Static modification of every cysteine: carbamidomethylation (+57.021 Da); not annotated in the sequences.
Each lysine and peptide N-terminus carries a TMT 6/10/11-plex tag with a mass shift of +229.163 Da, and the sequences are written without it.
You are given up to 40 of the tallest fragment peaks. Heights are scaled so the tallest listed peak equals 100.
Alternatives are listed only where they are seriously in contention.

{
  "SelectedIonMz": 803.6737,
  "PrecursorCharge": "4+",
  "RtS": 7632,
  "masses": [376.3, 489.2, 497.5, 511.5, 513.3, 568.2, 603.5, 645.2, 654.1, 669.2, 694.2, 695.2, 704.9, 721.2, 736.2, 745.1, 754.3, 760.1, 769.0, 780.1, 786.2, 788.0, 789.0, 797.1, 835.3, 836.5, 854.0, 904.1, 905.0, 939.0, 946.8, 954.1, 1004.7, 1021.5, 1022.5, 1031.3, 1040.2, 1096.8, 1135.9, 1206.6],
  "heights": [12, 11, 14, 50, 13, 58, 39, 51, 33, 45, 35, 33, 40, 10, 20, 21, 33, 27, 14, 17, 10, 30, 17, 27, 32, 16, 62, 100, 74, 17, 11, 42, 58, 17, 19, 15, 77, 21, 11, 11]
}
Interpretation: YTLNNWLATVTLGQAGMHATYYHK [probable]
Mods: only the fixed ones; Chemical formula: C142[13C]8H225N35[15N]2O39S; Calculated mass: 3210.6690 Da; Precursor error: -1.0 ppm; Share of listed intensity explained: 20%; Bonds covered: 8 of 23; Source protein: Mitochondrial import receptor subunit TOM40 homolog (TOMM40, O96008); Residues the ladder does not order: Y1-N4, L7-V10, T11-L12, G13-A15, G16-Y22
Explained peaks: 376.3 y1 | 513.3 y2 | 721.2 b4 | 797.1 y12^2 | 835.3 b5 | 836.5 b5+i | 904.1 y14^2 | 939.0 b15^2 | 1021.5 b6

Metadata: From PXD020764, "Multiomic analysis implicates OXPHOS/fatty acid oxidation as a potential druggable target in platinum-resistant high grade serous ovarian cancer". Sampled organism(s): Homo sapiens. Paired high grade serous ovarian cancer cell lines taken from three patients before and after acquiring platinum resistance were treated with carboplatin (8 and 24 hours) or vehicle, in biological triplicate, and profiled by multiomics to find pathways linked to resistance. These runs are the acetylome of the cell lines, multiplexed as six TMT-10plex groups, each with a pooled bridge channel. The sample: material: cells; health: high grade serous ovarian cancer; extract: acetyl-lysine peptide enrichment (acetylome); multiplexed conditions: cell line pairs (platinum-sensitive and resistant), carboplatin 8 h, 24 h or vehicle, plus bridge channel. Digestion: trypsin. Note that the data were acquired on Orbitrap Fusion with CID fragmentation. MS2 resolution: low (0.5 m/z tolerance).